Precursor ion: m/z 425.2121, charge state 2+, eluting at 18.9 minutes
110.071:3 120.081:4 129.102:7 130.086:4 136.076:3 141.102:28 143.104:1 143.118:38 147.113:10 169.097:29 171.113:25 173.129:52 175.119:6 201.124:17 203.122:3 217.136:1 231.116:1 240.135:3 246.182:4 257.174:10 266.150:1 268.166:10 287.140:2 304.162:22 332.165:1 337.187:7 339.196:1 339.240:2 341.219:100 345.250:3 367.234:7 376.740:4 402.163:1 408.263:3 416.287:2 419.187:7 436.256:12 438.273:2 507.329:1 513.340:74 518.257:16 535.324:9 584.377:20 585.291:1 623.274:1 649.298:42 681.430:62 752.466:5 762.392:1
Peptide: SLMVDER
Posterior probability: 0.99
Runners-up: nothing close
Modifications: none
Monoisotopic mass: 848.4062 Da
Explained intensity: 25%
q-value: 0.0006
Organism: Mus musculus
Measured neutral mass: 848.410 Da
Order taken from the database: S1-L2
Marked peaks: a2 173.129 | y5 649.298 | y2 304.162 | b2 201.124 | y4 518.257 | y3 419.187 | y1 175.119 | b3 332.165 | y3-NH3 402.163

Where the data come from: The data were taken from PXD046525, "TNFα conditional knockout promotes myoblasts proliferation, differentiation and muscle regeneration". Sample organism: Mus musculus. The sample: material: primary myoblasts; genotype: floxed control (Tnf flox); time: 2 days differentiation; extract: cytoplasmic protein fraction. The protein sample was treated with trypsin for digestion. The fragmentation method was HCD, and the measurements were made on Orbitrap Exploris 480.